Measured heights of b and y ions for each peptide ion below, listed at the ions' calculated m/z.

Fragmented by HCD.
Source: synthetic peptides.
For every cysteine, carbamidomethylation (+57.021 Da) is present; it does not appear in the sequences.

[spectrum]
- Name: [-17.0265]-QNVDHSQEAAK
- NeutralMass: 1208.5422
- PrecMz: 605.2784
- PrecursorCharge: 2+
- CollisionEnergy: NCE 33
No. MZ Intensity Annotation
1 147.113 100 y1
2 218.150 74 y2
3 226.082 13 b2
4 289.187 54 y3
5 325.151 17 b3
6 385.693 63 y7(2+)
7 396.667 3 b7(2+)
8 418.230 20 y4
9 440.178 5 b4
10 443.207 41 y8(2+)
11 461.188 18 b8(2+)
12 492.741 16 y9(2+)
13 496.707 3 b9(2+)
14 532.226 3 b10(2+)
15 546.288 18 y5
16 549.762 3 y10(2+)
17 577.237 59 b5
18 633.320 94 y6
19 664.269 32 b6
20 770.379 36 y7
21 792.327 36 b7
22 885.406 31 y8
23 921.370 83 b8
24 984.474 1 y9
25 992.407 72 b9
26 1063.444 38 b10

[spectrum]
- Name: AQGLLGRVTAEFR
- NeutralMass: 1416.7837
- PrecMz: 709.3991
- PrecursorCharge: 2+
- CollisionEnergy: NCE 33
No. MZ Intensity Annotation
1 175.119 27 y1
2 200.103 14 b2
3 257.124 20 b3
4 322.187 100 y2
5 370.208 7 b4
6 451.230 2 y3
7 468.257 2 y8(2+)
8 483.293 1 b5
9 522.267 3 y4
10 524.799 1 y9(2+)
11 581.341 2 y10(2+)
12 609.851 4 y11(2+)
13 623.315 6 y5
14 673.881 1 y12(2+)
15 696.415 3 b7
16 722.383 9 y6
17 795.484 2 b8
18 896.531 2 b9
19 935.506 1 y8
20 967.568 3 b10
21 1096.611 52 b11
22 1243.679 7 b12

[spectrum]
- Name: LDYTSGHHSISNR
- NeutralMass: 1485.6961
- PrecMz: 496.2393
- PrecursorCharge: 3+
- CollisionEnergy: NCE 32
No. MZ Intensity Annotation
1 175.119 9 y1
2 229.118 34 b2
3 289.162 3 y2
4 357.188 14 y6(2+)
5 376.194 17 y3
6 392.182 2 b3
7 425.718 22 y7(2+)
8 454.228 15 y8(2+)
9 493.229 1 b4
10 497.744 57 y9(2+)
11 548.268 77 y10(2+)
12 576.310 56 y5
13 629.800 100 y11(2+)
14 687.313 91 y12(2+)
15 713.369 65 y6
16 850.428 7 y7
17 907.449 8 y8
18 994.481 12 y9
19 998.433 1 b9
20 1095.529 4 y10